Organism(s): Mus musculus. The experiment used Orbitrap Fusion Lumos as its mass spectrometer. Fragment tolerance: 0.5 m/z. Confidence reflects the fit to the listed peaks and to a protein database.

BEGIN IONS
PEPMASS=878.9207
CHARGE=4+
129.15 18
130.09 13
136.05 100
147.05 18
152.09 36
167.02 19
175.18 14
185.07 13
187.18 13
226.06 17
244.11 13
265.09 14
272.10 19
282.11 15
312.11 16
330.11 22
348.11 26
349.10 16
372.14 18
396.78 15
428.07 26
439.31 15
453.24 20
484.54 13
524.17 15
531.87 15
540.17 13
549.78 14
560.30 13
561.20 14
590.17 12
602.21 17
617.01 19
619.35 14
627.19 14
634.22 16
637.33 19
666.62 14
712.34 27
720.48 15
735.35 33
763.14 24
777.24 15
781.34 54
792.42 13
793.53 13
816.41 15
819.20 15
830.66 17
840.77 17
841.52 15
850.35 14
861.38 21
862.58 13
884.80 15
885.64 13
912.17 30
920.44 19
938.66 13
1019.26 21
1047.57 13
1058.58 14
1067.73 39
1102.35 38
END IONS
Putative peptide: no reliable match